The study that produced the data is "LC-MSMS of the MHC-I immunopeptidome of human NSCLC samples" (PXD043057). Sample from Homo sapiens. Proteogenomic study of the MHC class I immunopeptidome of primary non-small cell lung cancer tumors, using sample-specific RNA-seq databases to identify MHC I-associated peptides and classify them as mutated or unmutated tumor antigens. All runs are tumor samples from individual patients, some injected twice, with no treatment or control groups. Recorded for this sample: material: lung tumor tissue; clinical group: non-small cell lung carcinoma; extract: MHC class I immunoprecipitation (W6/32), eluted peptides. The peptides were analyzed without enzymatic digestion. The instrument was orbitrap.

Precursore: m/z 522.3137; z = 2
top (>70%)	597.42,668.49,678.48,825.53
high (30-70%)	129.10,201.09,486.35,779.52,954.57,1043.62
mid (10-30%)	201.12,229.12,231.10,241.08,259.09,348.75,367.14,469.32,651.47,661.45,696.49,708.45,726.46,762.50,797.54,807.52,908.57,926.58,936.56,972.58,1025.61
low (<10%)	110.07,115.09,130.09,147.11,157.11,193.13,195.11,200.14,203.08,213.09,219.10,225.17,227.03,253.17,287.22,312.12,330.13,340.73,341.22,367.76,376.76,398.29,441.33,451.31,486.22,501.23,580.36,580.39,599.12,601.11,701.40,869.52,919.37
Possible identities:
* RLKAKVEEA	99%
Mods: none
Monoisotopic mass: 1042.6135 Da
Mass error: -0.6 ppm
Cleavages seen: 6 of 8
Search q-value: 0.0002
Source protein: Plectin (PLEC, Q15149)
Taxon: Homo sapiens
Precursor neutral mass: 1042.613 Da
Peak labels:
200.14,int. KA
201.09,y2-H2O
201.12,int. VE-CO
219.10,y2
229.12,int. VE
231.10,int. EE-CO
241.08,int. EE-H2O
253.17,b2-NH3
259.09,int. EE
330.13,y3-H2O
348.75,b6++
398.29,b3
441.33,a4
451.31,b4-H2O
469.32,b4
580.39,b5-NH3
597.42,b5
668.49,a6
678.48,b6-H2O
696.49,b6
797.54,a7
807.52,b7-H2O
825.53,b7
926.58,a8
936.56,b8-H2O
954.57,b8
1043.62,prec